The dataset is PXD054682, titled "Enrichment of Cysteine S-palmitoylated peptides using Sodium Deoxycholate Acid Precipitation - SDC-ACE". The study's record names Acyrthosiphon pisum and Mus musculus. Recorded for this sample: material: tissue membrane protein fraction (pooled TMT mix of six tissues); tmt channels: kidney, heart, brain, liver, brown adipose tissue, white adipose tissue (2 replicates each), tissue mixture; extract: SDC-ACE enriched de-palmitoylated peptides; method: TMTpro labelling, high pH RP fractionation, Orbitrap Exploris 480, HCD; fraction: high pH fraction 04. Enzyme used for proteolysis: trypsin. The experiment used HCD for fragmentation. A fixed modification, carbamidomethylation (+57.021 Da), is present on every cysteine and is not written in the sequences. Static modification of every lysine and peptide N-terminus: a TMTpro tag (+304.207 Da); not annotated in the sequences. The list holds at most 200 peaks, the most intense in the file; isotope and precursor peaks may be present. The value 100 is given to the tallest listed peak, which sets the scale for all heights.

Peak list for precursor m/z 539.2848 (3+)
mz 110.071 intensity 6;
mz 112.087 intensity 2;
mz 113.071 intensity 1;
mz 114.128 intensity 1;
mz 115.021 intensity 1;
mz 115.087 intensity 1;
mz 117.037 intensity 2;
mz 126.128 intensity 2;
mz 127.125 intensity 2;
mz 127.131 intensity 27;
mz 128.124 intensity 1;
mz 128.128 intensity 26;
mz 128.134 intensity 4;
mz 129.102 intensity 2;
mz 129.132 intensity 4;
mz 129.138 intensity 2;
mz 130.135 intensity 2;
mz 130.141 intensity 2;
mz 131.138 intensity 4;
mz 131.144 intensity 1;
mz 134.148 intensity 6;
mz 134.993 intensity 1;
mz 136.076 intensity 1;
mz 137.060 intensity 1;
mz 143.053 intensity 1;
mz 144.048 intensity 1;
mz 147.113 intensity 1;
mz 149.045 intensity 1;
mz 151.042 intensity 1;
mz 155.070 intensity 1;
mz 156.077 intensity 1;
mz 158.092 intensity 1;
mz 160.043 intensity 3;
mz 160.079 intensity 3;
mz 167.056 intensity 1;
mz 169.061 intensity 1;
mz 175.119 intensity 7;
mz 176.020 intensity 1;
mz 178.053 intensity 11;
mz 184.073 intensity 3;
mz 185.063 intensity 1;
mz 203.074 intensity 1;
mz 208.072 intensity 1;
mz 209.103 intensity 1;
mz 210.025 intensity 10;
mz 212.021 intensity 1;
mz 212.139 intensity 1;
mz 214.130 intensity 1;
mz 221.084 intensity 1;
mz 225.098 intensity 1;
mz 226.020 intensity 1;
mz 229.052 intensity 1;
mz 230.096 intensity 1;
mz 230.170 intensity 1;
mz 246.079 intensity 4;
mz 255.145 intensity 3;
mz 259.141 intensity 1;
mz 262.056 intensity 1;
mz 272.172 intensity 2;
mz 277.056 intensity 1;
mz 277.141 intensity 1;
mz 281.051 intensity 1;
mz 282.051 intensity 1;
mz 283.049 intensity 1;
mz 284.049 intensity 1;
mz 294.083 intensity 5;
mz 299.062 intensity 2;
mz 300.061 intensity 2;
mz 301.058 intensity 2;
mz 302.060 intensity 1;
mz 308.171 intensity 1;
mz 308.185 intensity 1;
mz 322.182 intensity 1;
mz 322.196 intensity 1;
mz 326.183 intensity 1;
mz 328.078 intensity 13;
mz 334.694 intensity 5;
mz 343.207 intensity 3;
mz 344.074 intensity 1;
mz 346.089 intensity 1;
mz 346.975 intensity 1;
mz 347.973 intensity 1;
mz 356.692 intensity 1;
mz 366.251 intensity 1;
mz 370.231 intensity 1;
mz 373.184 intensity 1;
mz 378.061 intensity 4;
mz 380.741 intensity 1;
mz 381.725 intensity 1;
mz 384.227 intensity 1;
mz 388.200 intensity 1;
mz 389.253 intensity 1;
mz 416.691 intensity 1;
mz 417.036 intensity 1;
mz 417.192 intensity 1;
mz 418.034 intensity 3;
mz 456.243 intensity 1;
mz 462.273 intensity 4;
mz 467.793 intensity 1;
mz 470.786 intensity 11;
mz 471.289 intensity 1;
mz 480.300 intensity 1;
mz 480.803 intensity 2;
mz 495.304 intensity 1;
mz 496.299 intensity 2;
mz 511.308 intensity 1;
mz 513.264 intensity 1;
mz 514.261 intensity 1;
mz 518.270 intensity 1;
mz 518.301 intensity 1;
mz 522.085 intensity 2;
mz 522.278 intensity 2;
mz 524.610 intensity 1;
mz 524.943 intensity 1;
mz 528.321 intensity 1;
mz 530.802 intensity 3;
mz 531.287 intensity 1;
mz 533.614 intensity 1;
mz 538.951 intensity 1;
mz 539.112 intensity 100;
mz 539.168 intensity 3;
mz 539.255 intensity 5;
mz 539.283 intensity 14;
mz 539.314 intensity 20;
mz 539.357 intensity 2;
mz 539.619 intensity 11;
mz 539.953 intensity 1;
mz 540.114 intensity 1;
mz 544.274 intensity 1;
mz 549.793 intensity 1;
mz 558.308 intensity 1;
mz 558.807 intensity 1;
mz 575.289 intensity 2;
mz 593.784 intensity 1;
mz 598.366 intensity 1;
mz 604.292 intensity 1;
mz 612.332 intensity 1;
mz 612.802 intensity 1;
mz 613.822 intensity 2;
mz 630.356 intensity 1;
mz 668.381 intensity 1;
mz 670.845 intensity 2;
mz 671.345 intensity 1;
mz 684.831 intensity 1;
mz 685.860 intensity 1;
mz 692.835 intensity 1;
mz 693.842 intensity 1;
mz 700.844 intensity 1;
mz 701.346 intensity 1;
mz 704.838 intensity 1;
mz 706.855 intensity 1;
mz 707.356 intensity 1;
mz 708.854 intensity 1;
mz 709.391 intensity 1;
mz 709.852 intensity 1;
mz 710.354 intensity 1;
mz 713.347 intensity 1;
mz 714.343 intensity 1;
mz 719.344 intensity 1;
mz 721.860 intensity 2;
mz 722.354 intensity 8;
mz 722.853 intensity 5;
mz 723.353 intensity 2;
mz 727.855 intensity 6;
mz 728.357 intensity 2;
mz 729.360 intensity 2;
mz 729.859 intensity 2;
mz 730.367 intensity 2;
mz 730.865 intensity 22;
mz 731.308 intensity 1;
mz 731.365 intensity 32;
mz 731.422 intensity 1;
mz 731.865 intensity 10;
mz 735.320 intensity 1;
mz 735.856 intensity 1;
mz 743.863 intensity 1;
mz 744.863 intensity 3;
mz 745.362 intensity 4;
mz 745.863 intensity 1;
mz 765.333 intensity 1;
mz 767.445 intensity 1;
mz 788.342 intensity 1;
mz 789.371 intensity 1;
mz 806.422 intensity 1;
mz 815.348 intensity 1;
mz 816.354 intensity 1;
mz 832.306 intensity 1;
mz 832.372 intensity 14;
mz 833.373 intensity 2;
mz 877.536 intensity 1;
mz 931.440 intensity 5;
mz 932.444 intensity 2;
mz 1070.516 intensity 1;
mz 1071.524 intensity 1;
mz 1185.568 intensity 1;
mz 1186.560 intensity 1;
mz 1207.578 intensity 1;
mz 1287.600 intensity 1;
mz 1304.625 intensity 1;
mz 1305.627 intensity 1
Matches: {"SHRVPCGQNTR": "high"}
Mods: only the fixed ones
Calculated mass: 1614.8333 Da
Precursor mass error: -0.5 ppm
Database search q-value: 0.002
Organism: Mus musculus
Fragment ions:
127.131,tag reporter
128.128,tag reporter
539.283,precursor^3
832.372,y7
539.619,precursor^3 13C
175.119,y1
134.148,tag reporter
110.071,Imm-H
931.440,y8
334.694,b3-NH3^2
128.134,tag reporter
129.132,tag reporter
131.138,tag reporter
343.207,b3^2
130.141,tag reporter
127.125,tag reporter
833.373,y7 13C
126.128,tag reporter
613.822,b8^2
112.087,Imm-R-NH3
130.135,tag reporter
670.845,b9^2
575.289,y5
129.138,tag reporter
932.444,y8 13C
735.320,y6
668.381,b3-NH3
539.953,precursor^3 13C2
1071.524,y9-NH3 13C
671.345,b9^2 13C
1070.516,y9-NH3
767.445,b4-NH3
158.092,y1-NH3
533.614,precursor-NH3^3
604.292,y10-NH3^2
384.227,b4-NH3^2
373.184,y3-NH3
815.348,y7-NH3
416.691,y7^2
549.793,b7^2
259.141,y2-NH3
1207.578,y10-NH3
417.192,y7^2 13C
612.802,y10^2
128.124,tag reporter
131.144,tag reporter
544.274,y9^2
518.270,y4
816.354,y7-NH3 13C